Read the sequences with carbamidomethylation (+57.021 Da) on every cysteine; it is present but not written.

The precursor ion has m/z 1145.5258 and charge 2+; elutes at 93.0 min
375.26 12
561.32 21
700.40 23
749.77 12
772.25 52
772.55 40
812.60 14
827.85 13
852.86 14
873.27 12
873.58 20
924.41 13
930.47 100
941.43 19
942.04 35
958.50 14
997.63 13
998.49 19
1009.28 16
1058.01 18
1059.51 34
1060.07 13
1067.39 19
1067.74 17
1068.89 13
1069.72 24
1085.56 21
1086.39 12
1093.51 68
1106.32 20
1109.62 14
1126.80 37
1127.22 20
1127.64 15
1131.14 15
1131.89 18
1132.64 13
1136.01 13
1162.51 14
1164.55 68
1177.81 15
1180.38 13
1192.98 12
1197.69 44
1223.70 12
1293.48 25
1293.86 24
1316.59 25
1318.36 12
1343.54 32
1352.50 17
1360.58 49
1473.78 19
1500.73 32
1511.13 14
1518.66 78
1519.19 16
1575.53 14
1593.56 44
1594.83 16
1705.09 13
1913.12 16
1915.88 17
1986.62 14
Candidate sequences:
1. DAGINLIDNAEAYGTPNGEAER (confidence 99%)
Modifications: none | Error: -6.1 ppm | Share of listed intensity explained: 49% | Cleavages seen: 10 of 21 | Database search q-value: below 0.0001 | Residues whose order the peaks leave open: D1-I7, N9-A10, P16-N17, G18-E19, A20-R22
Ions assigned: y(3) at 375.26 | y(5) at 561.32 | y(7) at 772.25 | y(8) at 873.58 | y(9) at 930.47 | y(10) at 1093.51 | y(11) at 1164.55 | y(12) at 1293.48 | y(15) at 1593.56 | b(8) at 812.60 | b(10) at 997.63 | b(11) at 1126.80 | b(12) at 1197.69 | b(13) at 1360.58 | b(15) at 1518.66 | b(19) at 1915.88 | b(11)-NH3 at 1109.62 | b(13)-NH3 at 1343.54 | b(15)-H2O at 1500.73

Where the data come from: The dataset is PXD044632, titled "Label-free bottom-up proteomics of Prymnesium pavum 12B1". Source organism: Prymnesium parvum. Recorded for this sample: strain: 12B1; material: lyophilized cell pellet; extract: tryptic peptides (urea/SDS lysate). Digestion protease: trypsin. The measurements used Orbitrap Fusion as the mass spectrometer and CID for fragmentation. Low-resolution MS/MS; allow 0.5 m/z on fragment masses.